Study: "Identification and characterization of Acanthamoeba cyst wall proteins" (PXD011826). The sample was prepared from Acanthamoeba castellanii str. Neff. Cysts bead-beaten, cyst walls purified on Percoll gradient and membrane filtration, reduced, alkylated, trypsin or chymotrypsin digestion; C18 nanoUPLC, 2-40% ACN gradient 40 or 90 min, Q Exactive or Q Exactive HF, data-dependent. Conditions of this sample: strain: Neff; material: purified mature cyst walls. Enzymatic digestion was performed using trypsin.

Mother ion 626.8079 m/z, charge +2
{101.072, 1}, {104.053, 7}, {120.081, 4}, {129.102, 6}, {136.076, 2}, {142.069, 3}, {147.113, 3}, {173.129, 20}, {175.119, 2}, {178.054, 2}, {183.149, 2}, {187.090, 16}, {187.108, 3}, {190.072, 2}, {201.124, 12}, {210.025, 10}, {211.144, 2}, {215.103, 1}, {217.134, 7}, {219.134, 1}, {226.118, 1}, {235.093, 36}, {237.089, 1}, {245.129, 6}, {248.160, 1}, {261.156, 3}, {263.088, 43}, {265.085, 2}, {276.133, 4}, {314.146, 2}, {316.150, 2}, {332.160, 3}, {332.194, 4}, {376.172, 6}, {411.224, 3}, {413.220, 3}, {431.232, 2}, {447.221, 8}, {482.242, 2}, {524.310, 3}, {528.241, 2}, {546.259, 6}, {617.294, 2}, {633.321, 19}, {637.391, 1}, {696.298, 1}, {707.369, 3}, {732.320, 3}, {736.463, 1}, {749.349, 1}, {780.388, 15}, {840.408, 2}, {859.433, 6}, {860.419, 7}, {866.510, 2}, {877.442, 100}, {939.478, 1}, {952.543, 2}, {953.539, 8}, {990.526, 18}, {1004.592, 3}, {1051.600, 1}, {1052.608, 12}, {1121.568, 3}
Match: MMLPFSVDANK
Confidence in the match: very strong, 99%
Competing matches: none
Precursor mass error: +1.7 ppm
Explained intensity: 69%
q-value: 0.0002
Source protein: Hsp20/alpha crystallin superfamily protein (ACA1_209250, L8GZP5)
Position in protein: 337-347
Observed mass: 1251.601 Da
Order taken from the database: S6-V7
Marked peaks:
{101.072, 1} [?], {104.053, 7} [immonium M], {120.081, 4} [immonium F], {129.102, 6} [y1-H2O], {136.076, 2} [?], {142.069, 3} [?], {147.113, 3} [y1], {173.129, 20} [?], {175.119, 2} [?], {178.054, 2} [?], {183.149, 2} [int. LP-CO], {187.090, 16} [?], {187.108, 3} [int. SV], {190.072, 2} [?], {201.124, 12} [?], {210.025, 10} [?], {211.144, 2} [int. LP], {215.103, 1} [int. VD], {217.134, 7} [int. PF-CO], {219.134, 1} [?], {226.118, 1} [?], {235.093, 36} [a2], {237.089, 1} [?], {245.129, 6} [int. PF], {248.160, 1} [?], {261.156, 3} [y2], {263.088, 43} [b2], {265.085, 2} [?], {276.133, 4} [?], {314.146, 2} [?], {316.150, 2} [?], {332.160, 3} [int. PFS], {332.194, 4} [y3], {376.172, 6} [b3], {411.224, 3} [?], {413.220, 3} [?], {431.232, 2} [int. PFSV], {447.221, 8} [y4], {482.242, 2} [?], {524.310, 3} [?], {528.241, 2} [?], {546.259, 6} [int. PFSVD], {617.294, 2} [int. PFSVDA], {633.321, 19} [y6], {637.391, 1} [?], {696.298, 1} [?], {707.369, 3} [?], {732.320, 3} [?], {736.463, 1} [?], {749.349, 1} [?], {780.388, 15} [y7], {840.408, 2} [?], {859.433, 6} [y8-H2O], {860.419, 7} [y8-NH3], {866.510, 2} [?], {877.442, 100} [y8], {939.478, 1} [?], {952.543, 2} [?], {953.539, 8} [?], {990.526, 18} [y9], {1004.592, 3} [?], {1051.600, 1} [?], {1052.608, 12} [?], {1121.568, 3} [y10]